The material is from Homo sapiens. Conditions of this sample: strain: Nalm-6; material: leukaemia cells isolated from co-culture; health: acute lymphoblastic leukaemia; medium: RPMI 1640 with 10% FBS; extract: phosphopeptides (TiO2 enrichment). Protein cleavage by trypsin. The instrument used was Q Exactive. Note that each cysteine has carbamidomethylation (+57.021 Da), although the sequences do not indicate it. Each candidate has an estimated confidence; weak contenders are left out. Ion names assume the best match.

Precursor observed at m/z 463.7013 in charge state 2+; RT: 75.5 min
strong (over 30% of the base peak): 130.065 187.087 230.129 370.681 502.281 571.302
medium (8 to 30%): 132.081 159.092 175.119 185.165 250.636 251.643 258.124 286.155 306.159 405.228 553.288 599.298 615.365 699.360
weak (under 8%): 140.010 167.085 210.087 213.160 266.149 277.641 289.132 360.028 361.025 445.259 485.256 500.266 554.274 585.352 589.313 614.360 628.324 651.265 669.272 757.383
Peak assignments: 175.119 is y1 +R | 306.159 is y2 +M | 405.228 is y3 +V | 502.281 is y4 +P | 251.643 is y4++ | 669.272 is y5 +S(ph) | 258.124 is b2 +AW | 289.132 is y2-NH3 | 485.256 is y4-NH3 | 571.302 is y5-H3PO4 | 651.265 is y5-H2O | 286.155 is y5-H3PO4++ | 757.383 is y6-H3PO4 | 230.129 is a2 | 159.092 is immonium W
Possible peptides: {"AWS(ph)PVMR": "high, 99%"}
Elemental formula: C38H60N11O12PS
Theoretical neutral mass: 925.3881 Da
Error: -0.1 ppm
Backbone bonds with an ion: 5 of 6
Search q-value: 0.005
Protein match: Rho GTPase-activating protein 45 (ARHGAP45, Q92619)
Precursor neutral mass: 925.388 Da